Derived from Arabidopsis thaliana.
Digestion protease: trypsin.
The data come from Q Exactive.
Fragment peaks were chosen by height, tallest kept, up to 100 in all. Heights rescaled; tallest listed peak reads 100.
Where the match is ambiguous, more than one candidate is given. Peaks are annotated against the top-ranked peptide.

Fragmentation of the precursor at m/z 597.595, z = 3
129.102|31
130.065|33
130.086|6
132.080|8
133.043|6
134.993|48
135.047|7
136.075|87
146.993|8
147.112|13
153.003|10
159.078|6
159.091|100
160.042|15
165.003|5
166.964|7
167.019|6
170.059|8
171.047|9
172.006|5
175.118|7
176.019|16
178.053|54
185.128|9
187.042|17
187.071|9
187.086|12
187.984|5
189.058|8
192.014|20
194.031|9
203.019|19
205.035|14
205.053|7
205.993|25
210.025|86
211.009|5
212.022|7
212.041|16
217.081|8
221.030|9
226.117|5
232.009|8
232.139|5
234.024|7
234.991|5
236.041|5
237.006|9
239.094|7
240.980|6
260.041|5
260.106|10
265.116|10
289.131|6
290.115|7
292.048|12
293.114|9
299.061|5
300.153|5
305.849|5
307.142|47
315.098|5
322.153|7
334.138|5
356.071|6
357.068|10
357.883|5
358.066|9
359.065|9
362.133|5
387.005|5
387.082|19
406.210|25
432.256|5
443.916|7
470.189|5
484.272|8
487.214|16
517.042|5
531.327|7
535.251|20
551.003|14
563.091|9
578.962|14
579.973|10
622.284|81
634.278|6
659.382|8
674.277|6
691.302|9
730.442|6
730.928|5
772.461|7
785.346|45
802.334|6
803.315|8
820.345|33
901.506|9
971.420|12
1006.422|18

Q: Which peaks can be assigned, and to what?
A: [(129.102, "y1-H2O"), (130.086, "y1-NH3"), (133.043, "imm C(cam)"), (136.075, "imm Y"), (147.112, "y1"), (159.091, "imm W"), (187.086, "b3++"), (226.117, "b2-H2O"), (289.131, "y2-H2O"), (290.115, "y2-NH3"), (307.142, "y2"), (334.138, "internal FGE"), (406.210, "y3"), (470.189, "b4-NH3"), (487.214, "b4"), (535.251, "y4"), (622.284, "y5"), (634.278, "b5"), (674.277, "b6-NH3"), (691.302, "b6"), (785.346, "y6"), (802.334, "b7-H2O"), (803.315, "b7-NH3"), (820.345, "b7"), (971.420, "y7"), (1006.422, "b8")]

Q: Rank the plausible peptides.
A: KDENFGEWYSEVC[+57.0215]K (0.99)

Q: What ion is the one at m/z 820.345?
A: The m/z 820.345 peak is b7, meaning the first 7 residues (KDENFGE), charge 1+.

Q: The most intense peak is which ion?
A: m/z 159.091 is imm W: the immonium ion of tryptophan.

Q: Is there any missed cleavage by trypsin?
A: No cut occurred after K1, so the count is 1.